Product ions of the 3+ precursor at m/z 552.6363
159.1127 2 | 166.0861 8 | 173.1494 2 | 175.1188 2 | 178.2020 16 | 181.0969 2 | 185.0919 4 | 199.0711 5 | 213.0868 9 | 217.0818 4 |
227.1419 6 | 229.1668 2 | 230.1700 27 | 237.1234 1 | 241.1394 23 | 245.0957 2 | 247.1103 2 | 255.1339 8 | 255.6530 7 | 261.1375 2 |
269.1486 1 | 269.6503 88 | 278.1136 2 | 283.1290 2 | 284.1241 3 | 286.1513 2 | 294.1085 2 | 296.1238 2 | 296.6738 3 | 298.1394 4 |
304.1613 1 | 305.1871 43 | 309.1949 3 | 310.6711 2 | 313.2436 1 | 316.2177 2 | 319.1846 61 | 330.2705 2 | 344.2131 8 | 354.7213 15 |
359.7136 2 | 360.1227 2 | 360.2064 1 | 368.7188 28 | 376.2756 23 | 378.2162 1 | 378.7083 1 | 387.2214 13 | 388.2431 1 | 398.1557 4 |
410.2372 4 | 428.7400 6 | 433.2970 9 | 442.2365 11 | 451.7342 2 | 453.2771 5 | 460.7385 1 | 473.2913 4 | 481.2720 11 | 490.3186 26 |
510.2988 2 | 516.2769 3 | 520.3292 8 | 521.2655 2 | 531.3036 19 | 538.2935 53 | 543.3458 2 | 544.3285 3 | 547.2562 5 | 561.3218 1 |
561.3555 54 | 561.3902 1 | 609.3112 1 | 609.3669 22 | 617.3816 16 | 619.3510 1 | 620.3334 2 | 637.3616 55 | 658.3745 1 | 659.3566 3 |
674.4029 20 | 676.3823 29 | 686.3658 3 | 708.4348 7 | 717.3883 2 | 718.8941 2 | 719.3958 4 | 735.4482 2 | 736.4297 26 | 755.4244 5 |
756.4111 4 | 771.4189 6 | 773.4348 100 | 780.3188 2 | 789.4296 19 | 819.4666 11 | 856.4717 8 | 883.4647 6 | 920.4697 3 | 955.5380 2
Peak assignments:
773.4348	y5
269.6503	b3 2+
319.1846	b4 2+
637.3616	b4
561.3555	y3
538.2935	b3
676.3823	y4
368.7188	b5 2+
230.1700	whole tag
490.3186	y2
736.4297	b5
241.1394	b2 2+
376.2756	y1
609.3669	a4
531.3036	p-CH4SO 3+
387.2214	y5 2+
819.4666	b6-CH4SO
481.2720	b2
442.2365	b6 2+
213.0868	internal PD
856.4717	y6-CH4SO
344.2131	b1
708.4348	a5
428.7400	y6-CH4SO 2+
883.4647	b6
453.2771	a2
755.4244	y5-H2O
185.0919	internal PD-CO
756.4111	y5-NH3
473.2913	y2-NH3
659.3566	y4-NH3
284.1241	internal PDA
920.4697	y6
544.3285	y3-NH3
247.1103	internal VM[Oxidation]
510.2988	a3
451.7342	y6-H2O 2+
316.2177	a1
261.1375	b3-NH3 2+
360.1227	internal M[Oxidation]PD
620.3334	b4-NH3
310.6711	b4-NH3 2+
245.0957	internal M[Oxidation]P
955.5380	y7-CH4SO
543.3458	y3-H2O
359.7136	b5-H2O 2+
521.2655	b3-NH3
619.3510	b4-H2O
378.7083	y5-NH3 2+
360.2064	b5-NH3 2+
378.2162	y5-H2O 2+
658.3745	y4-H2O
460.7385	y6 2+
Interpretation: [TMT6plex]-NHGVVM[Oxidation]PDANK[TMT6plex] (confident)
Chemical formula: C65[13C]8H120N18[15N]2O21S; Matched intensity: 75%; Backbone bonds with an ion: 10 of 10; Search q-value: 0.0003; Residues whose order the peaks leave open: none

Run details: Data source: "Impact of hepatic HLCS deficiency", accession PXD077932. Taxon: Mus musculus. Sample conditions: run type: fraction series; material: liver; genotype: Hlcs floxed; time: 24 h fasted; tmt mix: eGFP-injected control and iCre-injected Hlcs liver knockout; fraction: 14. Proteins were cut into peptides with trypsin. Setup: Orbitrap Fusion Lumos, HCD.